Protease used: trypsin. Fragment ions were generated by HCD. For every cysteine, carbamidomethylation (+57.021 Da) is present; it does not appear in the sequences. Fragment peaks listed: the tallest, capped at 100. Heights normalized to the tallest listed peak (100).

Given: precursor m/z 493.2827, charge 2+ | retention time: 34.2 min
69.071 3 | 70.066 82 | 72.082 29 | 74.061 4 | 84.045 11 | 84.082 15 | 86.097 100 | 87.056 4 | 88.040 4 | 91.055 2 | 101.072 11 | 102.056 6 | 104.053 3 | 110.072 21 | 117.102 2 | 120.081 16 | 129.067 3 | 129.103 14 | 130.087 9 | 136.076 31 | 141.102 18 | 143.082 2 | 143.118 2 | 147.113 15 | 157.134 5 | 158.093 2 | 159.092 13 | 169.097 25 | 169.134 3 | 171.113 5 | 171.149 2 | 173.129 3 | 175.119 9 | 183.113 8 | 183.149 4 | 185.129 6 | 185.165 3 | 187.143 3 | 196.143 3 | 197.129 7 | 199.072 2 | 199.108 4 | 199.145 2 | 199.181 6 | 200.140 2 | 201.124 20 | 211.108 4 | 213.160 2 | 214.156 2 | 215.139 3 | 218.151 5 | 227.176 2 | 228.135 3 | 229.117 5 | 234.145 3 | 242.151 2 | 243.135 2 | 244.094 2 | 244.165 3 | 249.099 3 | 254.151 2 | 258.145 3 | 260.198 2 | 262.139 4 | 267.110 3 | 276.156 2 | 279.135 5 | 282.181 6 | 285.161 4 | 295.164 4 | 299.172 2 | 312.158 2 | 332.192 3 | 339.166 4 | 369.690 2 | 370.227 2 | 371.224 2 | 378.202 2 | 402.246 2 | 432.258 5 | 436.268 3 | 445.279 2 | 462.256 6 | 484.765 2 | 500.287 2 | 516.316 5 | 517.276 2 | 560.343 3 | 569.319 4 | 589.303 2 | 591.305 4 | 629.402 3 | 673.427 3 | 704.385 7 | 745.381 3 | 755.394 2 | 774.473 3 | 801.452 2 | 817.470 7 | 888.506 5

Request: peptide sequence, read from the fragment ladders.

Precursor at m/z 493.2827 and 2+, hence neutral mass 984.551 Da.

The y ladder begins at 19.018 (water plus a proton) and is read from the C-terminus:
y1 147.113: +128.095 = K
y2 262.139: +115.026 = D
y4 462.256: +200.117 = possibly L/I + S, or T + V (order not shown)
y5 591.305: +129.049 = E
y6 704.385: +113.080 = L/I
y7 817.470: +113.085 = L/I
y8 888.506: +71.036 = A
Difference between MH+ and the last y ion: 97.05 = P

Beginning at a proton (1.007), read the b ions from the N-terminus:
b2 169.097: +168.090 = possibly A + P (order not shown)
b3 282.181: +113.084 = L/I

Putting the steps together: PALLE[gap 200.117]DK. This is not a full sequence. Any L could be I.

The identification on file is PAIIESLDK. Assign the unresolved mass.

SL accounts for the 200.117 gap (calc. 200.116).
Total: 984.549 Da calculated, 984.551 Da from the precursor.

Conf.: secure
Annotated peaks: {"P immonium": 70.066, "E-H2O immonium": 84.045, "K-NH3 immonium": 84.082, "L/I immonium": 86.097, "D immonium": 88.040, "E immonium": 102.056, "y1-H2O+": 129.103, "y1-NH3+": 130.087, "a2+": 141.102, "y1+": 147.113, "internal AI-CO": 157.134, "b2+": 169.097, "internal SL-CO": 173.129, "internal SL-H2O": 183.113, "internal AI": 185.129, "internal II-CO": 199.181, "internal SL": 201.124, "internal IE-CO": 215.139, "internal II": 227.176, "internal LD": 229.117, "internal IE": 243.135, "y2+": 262.139, "b3+": 282.181, "y4+": 462.256, "prec-NH3++": 484.765, "y5+": 591.305, "y6+": 704.385, "y7+": 817.470, "y8+": 888.506}